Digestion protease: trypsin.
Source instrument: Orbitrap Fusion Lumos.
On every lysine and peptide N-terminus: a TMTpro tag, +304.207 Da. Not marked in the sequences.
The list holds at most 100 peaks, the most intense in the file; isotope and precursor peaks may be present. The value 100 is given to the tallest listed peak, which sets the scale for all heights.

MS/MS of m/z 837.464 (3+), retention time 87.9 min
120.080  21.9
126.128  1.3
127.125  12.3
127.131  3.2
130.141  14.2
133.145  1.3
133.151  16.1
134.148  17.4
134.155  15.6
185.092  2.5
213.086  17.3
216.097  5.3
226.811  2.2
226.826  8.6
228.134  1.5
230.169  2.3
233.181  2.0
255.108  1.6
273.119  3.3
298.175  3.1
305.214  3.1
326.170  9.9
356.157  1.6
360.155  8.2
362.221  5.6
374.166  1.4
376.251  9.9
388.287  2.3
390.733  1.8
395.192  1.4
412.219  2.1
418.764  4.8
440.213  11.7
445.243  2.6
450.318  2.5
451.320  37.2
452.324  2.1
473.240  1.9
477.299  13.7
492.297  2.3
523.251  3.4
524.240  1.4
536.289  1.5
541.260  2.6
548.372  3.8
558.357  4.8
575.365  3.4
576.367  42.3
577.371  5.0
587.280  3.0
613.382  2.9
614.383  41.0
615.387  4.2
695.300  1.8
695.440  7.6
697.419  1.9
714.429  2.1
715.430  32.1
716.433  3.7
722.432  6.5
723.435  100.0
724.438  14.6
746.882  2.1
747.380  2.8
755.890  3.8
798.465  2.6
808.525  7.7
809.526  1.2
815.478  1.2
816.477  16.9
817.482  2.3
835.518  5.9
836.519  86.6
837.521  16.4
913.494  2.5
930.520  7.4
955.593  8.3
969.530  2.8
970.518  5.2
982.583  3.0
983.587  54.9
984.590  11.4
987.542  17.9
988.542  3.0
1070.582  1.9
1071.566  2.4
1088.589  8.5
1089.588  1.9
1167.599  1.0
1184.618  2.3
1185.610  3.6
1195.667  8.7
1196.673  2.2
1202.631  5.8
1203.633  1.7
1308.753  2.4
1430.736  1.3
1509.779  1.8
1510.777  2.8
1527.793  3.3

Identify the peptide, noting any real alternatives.
ATVFIFPDLNTGNTTYK (near certain)

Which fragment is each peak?
723.435 = b4; 983.587 = b6; 576.367 = b3; 614.383 = y2; 451.320 = y1; 715.430 = y3; 120.080 = immonium F; 987.542 = y6; 134.148 = tag reporter; 213.086 = int PD; 816.477 = y4; 133.151 = tag reporter; 134.155 = tag reporter; 724.438 = b4 iso1; 130.141 = tag reporter; 477.299 = b2; 127.125 = tag reporter; 440.213 = int PDLN; 984.590 = b6 iso1; 326.170 = int PDL; 376.251 = b1; 1195.667 = b8; 1088.589 = y7; 955.593 = a6; 360.155 = int FPD; 695.440 = a4; 930.520 = y5; 1202.631 = y8; 216.097 = int NT; 970.518 = y6-NH3; 577.371 = b3 iso1; 558.357 = b3-H2O; 615.387 = y2 iso1; 755.890 = y11-NH3^2; 548.372 = a3; 716.433 = y3 iso1; 1185.610 = y8-NH3; 1527.793 = y11; 273.119 = int NTG; 127.131 = tag reporter; 305.214 = whole tag; 988.542 = y6 iso1; 969.530 = y6-H2O; 1510.777 = y11-NH3; 541.260 = int PDLNT; 798.465 = y4-H2O; 913.494 = y5-NH3; 185.092 = int PD-CO; 1071.566 = y7-NH3; 1308.753 = b9; 817.482 = y4 iso1; 1184.618 = y8-H2O; 1196.673 = b8 iso1; 452.324 = y1 iso1; 1070.582 = y7-H2O; 1089.588 = y7 iso1; 473.240 = int IFPD; 697.419 = y3-H2O; 1509.779 = y11-H2O; 1203.633 = y8 iso1; 255.108 = int NTG-H2O; 228.134 = int LN; 536.289 = y7-NH3^2; 374.166 = int TGNT; 126.128 = tag reporter; 133.145 = tag reporter; 1430.736 = y10

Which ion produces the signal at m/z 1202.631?
m/z 1202.631, ion y8, the last 8 residues (NTGNTTYK), charge 1+.